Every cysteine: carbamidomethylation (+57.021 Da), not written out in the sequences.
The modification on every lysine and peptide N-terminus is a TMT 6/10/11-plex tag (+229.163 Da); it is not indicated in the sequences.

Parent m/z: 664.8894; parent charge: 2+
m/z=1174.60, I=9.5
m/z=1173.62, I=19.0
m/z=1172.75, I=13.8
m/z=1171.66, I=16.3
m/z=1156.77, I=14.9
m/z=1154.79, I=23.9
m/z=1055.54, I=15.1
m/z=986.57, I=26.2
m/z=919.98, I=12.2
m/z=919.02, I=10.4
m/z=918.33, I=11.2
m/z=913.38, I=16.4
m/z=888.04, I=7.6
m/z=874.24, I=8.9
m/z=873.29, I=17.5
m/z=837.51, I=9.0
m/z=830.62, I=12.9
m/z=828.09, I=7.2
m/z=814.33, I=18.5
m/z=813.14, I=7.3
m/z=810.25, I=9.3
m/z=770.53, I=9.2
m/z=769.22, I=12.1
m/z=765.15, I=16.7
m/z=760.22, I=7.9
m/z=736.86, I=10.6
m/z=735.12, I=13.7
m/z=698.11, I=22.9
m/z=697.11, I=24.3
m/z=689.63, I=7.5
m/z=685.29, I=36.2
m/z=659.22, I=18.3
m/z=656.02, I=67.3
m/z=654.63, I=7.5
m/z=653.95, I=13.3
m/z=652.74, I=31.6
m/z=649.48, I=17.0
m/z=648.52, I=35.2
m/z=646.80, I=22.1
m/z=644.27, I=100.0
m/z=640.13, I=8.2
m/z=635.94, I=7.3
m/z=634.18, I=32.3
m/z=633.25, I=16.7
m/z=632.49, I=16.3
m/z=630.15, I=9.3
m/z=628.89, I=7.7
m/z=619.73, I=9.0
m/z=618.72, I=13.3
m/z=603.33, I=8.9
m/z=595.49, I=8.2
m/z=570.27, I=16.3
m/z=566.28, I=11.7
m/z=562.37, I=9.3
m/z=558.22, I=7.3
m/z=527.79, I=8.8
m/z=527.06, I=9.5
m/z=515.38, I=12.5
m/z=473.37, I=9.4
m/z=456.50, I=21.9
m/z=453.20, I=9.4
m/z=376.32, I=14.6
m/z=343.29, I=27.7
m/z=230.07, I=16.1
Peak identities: y5 = 515.38, y6 +E = 644.27, y8 +ND = 873.29, y9 +L = 986.57, b1 +L = 343.29, b3 +LN = 570.27, b4 +D = 685.29, b5 +E = 814.33, b6 +V = 913.38, b8 +AA = 1055.54, parent-H2O²⁺ = 656.02, y8 isotope = 874.24
Plausible peptides:
1. LLNDEVAAVR, probability 99%
Modifications: only the fixed ones
Molecular formula: C55[13C]4H102N15[15N]O18
Theoretical neutral mass: 1327.7663 Da
Error: -1.5 ppm
Cleavages seen: 7 of 9
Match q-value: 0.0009
Order taken from the database: V9-R10

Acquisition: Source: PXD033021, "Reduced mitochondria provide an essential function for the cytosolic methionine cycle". The sample under study is from Paratrimastix pyriformis. Sample details: material: cells; tmt channels: differential centrifugation subcellular fractions (LOPIT). Enzymatic digestion was performed using trypsin. Data were collected with CID fragmentation on Orbitrap Fusion. Fragment masses are of low resolution, good to about 0.5 m/z.